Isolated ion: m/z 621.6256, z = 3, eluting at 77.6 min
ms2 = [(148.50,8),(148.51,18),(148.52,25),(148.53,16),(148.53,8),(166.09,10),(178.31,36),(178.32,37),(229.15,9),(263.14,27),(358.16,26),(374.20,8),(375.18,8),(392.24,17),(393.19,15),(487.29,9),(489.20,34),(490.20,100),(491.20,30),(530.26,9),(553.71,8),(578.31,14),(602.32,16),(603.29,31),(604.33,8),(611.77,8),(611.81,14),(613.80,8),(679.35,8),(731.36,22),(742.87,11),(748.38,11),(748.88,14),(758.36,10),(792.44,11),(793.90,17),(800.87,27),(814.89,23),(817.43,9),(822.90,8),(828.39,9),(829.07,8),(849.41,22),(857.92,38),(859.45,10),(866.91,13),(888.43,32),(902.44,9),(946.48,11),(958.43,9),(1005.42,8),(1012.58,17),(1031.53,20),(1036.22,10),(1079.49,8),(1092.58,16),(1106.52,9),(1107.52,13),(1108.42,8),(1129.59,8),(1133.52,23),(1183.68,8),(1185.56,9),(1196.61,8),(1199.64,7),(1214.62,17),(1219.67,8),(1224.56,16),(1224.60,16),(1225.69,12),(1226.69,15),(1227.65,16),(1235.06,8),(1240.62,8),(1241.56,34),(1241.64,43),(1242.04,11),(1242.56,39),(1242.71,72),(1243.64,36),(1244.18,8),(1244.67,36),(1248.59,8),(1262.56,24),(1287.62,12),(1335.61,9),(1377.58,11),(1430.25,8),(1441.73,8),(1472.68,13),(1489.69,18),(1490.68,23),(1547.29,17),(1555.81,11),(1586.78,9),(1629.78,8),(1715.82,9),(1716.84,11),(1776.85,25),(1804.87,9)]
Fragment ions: 166.09 y1, 263.14 y2, 375.18 z3, 758.36 z8, 1005.42 z10, 1133.52 z11, 1262.56 z12, 1377.58 z13, 1490.68 z14, 1472.68 b14, 800.87 b15^2, 374.20 c3, 487.29 c4, 602.32 c5, 731.36 c6, 859.45 c7, 946.48 c8, 1106.52 c9, 1248.59 c11, 1335.61 c12, 1489.69 c14, 530.26 z5+1, 358.16 internal LDE
Likeliest peptide: DLQLDEKSC[Carbamidomethyl]AASGPQPF
Reliability: confident, 99%
Mods: carbamidomethylation on C9 | Calculated monoisotopic mass: 1861.8516 Da | Precursor mass error: +1.8 ppm | Explained intensity: 20% | From protein: Pro-epidermal growth factor (EGF, P01133) | Protein positions: 468-484 | Order taken from the database: D1-Q3, G13-P14

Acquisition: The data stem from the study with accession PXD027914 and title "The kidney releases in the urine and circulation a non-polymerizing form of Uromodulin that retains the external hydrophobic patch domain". Source species: Homo sapiens. Experimental condition: method: Orbitrap Fusion Lumos, chymotrypsin digest, EThcD. The protein sample was treated with chymotrypsin for digestion. Fragmentation was carried out by EThcD.